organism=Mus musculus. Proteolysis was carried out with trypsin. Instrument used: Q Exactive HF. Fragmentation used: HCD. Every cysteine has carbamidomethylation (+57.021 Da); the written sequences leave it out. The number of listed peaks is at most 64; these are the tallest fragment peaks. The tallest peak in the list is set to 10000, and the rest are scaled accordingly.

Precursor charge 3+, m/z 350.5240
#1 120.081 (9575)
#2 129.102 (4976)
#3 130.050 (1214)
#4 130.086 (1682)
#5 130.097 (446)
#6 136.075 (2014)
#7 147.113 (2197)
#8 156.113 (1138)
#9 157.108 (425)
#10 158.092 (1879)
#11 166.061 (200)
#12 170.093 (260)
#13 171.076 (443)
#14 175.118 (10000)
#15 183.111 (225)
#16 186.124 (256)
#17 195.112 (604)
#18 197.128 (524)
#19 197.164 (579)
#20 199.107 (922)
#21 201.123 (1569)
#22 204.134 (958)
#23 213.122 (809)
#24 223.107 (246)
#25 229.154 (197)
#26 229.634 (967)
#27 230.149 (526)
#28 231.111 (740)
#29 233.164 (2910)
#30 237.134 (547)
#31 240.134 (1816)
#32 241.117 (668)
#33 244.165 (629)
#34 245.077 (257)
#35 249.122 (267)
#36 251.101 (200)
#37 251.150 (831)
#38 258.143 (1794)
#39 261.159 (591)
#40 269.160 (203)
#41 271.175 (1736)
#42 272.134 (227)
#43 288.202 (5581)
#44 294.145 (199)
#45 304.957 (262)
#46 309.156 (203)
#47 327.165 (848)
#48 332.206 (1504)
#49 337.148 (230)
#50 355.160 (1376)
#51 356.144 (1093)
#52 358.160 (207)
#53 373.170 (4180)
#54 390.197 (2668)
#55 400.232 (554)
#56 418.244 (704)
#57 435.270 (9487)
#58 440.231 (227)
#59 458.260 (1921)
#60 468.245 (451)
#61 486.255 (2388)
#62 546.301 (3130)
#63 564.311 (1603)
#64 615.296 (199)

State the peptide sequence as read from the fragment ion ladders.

The precursor at m/z 350.5240, charge 3+, has a neutral mass of 1048.550 Da.

The y-ion series, read from the C-terminus, with a start of 19.018 (water plus a proton):
y1 175.118: +156.100 = R
y2 288.202: +113.084 = L/I
y3 435.270: +147.068 = F
y4 564.311: +129.041 = E
From the last y ion to the intact peptide (MH+): 485.25 = a gap, left open

b series, reading in from the N-terminus, initial value a proton (1.007):
b2 258.143: +257.136 = a gap, perhaps A + W, or E + K, or R + T
b3 373.170: +115.027 = D
b4 486.255: +113.085 = L/I
b5 615.296: +129.041 = E
From the last b ion to the whole peptide (MH+, less water): 416.25 = a gap, left open

What the steps support is [257.136]DLEFLR; they leave the rest open. Leu and Ile weigh the same, so both are written L.

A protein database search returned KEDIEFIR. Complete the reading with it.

257.136 = KE (calculated 257.138)
Whole peptide: calculated 1048.555 Da, measured 1048.550.

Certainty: very high
Ions assigned: {"120.081": "imm. F", "157.108": "y1-H2O", "158.092": "y1-NH3", "175.118": "y1", "230.149": "a2", "233.164": "internal FI-CO", "240.134": "b2-H2O", "241.117": "b2-NH3", "245.077": "internal ED", "258.143": "b2", "261.159": "internal FI", "271.175": "y2-NH3", "288.202": "y2", "355.160": "b3-H2O", "356.144": "b3-NH3", "358.160": "internal EDI", "373.170": "b3", "418.244": "y3-NH3", "435.270": "y3", "458.260": "a4", "468.245": "b4-H2O", "486.255": "b4", "546.301": "y4-H2O", "564.311": "y4", "615.296": "b5"}